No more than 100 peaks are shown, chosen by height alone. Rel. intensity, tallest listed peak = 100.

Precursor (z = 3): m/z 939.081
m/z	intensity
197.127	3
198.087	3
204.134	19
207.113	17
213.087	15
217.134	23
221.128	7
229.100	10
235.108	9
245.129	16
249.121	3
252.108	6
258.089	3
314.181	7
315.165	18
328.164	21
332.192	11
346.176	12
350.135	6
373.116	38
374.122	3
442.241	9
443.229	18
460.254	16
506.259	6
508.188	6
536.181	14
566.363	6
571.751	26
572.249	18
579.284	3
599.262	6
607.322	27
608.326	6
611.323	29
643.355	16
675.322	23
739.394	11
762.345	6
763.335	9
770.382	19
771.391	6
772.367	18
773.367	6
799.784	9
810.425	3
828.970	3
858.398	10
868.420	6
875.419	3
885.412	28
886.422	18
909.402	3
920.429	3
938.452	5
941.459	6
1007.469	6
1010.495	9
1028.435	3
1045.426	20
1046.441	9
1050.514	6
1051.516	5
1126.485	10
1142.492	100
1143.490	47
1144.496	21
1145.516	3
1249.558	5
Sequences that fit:
* VSPFTAGSQTFSFDSNPC(cam)DYFQQGK 0.90
Theoretical neutral mass: 2814.2232 Da
Intensity explained: 69%
Cleavages seen: 9 of 24
Neutral mass: 2814.221 Da
Order not fixed by the main ion series: V1-Q9, T10-N16, G24-K25
Matched peaks: y2 (204.134) | internal-FS-CO (207.113) | internal-PF-CO (217.134) | internal-FT-CO (221.128) | internal-FS (235.108) | internal-PF (245.129) | internal-FT (249.121) | internal-PC(cam) (258.089) | y3-H2O (314.181) | y3-NH3 (315.165) | internal-PFT-H2O (328.164) | y3 (332.192) | internal-PFT (346.176) | internal-SFD (350.135) | internal-PC(cam)D (373.116) | internal-PC(cam)D isotope (374.122) | y4-H2O (442.241) | y4-NH3 (443.229) | y4 (460.254) | internal-PC(cam)DY (536.181) | y9²⁺ (571.751) | y9²⁺ isotope (572.249) | y5 (607.322) | y5 isotope (608.326) | y6 (770.382) | y6 isotope (771.391) | b9-NH3 (858.398) | b9 (875.419) | y7 (885.412) | y7 isotope (886.422) | y8 (1045.426) | y9 (1142.492) | y9 isotope (1143.490) | y9 2nd isotope (1144.496)

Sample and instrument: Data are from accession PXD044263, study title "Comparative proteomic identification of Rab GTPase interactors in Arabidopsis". The analysed material came from Arabidopsis thaliana. The sample: strain: Col-0; material: roots; treatment: naphthyl acetic acid; dose: 5 µM; time: 3 days after treatment (17 days growth); medium: 0.3x Murashige and Skoog, 1% sucrose, liquid; extract: anti-GFP co-immunoprecipitation of crosslinked microsomes. Proteins were cut into peptides with trypsin. For these measurements the instrument was Q Exactive.